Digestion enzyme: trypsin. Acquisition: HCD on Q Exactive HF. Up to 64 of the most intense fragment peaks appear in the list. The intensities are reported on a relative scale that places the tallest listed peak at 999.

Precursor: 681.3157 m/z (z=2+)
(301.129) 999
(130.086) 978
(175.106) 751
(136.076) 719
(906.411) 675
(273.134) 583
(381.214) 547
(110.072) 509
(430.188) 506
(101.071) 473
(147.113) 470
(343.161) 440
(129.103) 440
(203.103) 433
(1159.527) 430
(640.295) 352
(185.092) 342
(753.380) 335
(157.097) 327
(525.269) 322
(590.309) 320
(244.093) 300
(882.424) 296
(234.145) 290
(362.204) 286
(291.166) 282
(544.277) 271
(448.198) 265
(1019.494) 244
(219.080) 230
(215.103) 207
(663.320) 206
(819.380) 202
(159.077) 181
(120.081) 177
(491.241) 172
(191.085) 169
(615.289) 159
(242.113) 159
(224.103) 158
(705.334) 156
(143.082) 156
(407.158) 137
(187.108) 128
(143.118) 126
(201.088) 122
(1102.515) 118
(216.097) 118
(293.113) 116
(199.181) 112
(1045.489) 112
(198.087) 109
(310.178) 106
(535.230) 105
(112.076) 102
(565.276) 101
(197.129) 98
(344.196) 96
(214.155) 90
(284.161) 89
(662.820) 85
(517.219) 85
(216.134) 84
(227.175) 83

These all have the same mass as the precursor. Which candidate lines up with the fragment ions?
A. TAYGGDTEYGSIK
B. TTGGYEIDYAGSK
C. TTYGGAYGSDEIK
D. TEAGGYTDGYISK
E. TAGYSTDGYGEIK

Choose B, TTGGYEIDYAGSK.

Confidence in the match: firm
Assigned peaks: 130.086 y1-NH3 | 175.106 a2 | 136.076 imm. Y | 147.113 y1 | 129.103 y1-H2O | 203.103 b2 | 1159.527 y11 | 640.295 y6 | 185.092 b2-H2O | 753.380 y7 | 525.269 y5 | 882.424 y8 | 234.145 y2 | 362.204 y4 | 291.166 y3 | 242.113 b3-H2O | 407.158 internal GGYE | 1102.515 y10 | 216.097 internal TGG | 1045.489 y9 | 198.087 internal TGG-H2O | 344.196 y4-H2O | 216.134 y2-H2O